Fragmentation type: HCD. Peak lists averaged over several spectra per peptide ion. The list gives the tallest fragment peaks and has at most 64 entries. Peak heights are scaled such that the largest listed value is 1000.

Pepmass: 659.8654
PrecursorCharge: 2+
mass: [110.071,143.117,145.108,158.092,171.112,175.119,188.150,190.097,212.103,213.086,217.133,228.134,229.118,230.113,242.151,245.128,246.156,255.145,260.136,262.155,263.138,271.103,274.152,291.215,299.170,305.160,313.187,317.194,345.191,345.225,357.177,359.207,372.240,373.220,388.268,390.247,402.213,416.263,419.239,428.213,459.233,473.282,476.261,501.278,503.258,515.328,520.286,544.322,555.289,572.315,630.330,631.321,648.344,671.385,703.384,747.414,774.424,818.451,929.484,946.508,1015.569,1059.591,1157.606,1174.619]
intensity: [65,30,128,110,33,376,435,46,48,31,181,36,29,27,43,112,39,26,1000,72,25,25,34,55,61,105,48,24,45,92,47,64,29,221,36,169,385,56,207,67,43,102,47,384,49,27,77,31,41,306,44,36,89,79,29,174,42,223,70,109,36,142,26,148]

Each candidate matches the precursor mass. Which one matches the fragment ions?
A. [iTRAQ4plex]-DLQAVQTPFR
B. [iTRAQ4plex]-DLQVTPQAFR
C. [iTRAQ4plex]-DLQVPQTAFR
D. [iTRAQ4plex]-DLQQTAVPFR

A ([iTRAQ4plex]-DLQAVQTPFR). A count of matched b and y ions gives 13 for A, 7 for B, 7 for C and 8 for D.

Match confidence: 99%
Explained peaks: [(143.117, "internal AV-CO"), (145.108, "intact tag"), (158.092, "y1-NH3"), (171.112, "internal AV"), (175.119, "y1"), (212.103, "internal QT-H2O"), (217.133, "internal PF-CO"), (228.134, "internal VQ"), (230.113, "internal QT"), (242.151, "internal LQ"), (245.128, "internal PF"), (260.136, "b1"), (299.170, "internal QAV"), (305.160, "y2-NH3"), (313.187, "internal LQA"), (345.225, "a2"), (373.220, "b2"), (402.213, "y3-NH3"), (419.239, "y3"), (473.282, "a3"), (501.278, "b3"), (503.258, "y4-NH3"), (520.286, "y4"), (544.322, "a4"), (555.289, "b4-NH3"), (572.315, "b4"), (630.330, "y5-H2O"), (631.321, "y5-NH3"), (648.344, "y5"), (671.385, "b5"), (747.414, "y6"), (818.451, "y7"), (929.484, "y8-NH3"), (946.508, "y8"), (1059.591, "y9")]